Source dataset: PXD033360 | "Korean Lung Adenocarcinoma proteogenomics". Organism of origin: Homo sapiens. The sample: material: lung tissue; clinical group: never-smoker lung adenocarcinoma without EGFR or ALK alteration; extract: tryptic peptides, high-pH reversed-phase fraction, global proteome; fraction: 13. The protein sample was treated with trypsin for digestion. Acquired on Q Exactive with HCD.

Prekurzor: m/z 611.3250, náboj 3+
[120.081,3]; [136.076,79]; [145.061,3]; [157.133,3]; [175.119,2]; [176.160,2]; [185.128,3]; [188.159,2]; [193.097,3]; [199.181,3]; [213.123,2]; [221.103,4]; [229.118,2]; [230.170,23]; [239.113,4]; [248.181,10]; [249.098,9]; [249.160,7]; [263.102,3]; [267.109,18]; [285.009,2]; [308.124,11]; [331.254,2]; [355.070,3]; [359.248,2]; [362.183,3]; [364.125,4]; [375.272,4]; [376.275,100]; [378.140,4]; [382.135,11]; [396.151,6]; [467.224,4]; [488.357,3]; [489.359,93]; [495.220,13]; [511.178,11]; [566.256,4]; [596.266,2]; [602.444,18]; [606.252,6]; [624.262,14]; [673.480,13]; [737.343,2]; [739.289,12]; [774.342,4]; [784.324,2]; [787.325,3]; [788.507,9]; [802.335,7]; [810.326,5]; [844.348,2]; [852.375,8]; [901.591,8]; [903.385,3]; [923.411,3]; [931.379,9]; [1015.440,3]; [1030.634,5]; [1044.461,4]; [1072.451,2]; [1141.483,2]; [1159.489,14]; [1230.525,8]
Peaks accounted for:
136.076,imm Y
145.061,b2
157.133,int(AL-CO)
185.128,int(AL)
229.118,int(ID)
230.170,whole tag
239.113,int(EH-CO)
249.098,int(EH-H2O)
267.109,int(EH)
308.124,b3
359.248,y1-NH3
364.125,int(DEH-H2O)
376.275,y1
378.140,int(EHE-H2O)
382.135,int(DEH)
396.151,int(EHE)
489.359,y2
495.220,int(IDEH)
511.178,int(DEHE)
602.444,y3
673.480,y4
774.342,a7
784.324,b7-H2O
788.507,y5
802.335,b7
901.591,y6
903.385,a8
931.379,b8
1030.634,y7
1044.461,b9
1141.483,b10-H2O
1159.489,b10
1230.525,b11
Proposed peptide: SGYIDEHELDALLK(+229.16)
Confidence: very high
PTMs: a TMT 6/10/11-plex tag on K14
Elemental formula: C79[13C]4H131N18[15N]O27
Monoisotopic mass: 1830.9566 Da
Error: -1.9 ppm
Bond coverage: 9 of 13
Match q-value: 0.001
Source protein: Calretinin (CALB2, P22676)
Position in protein: 212-225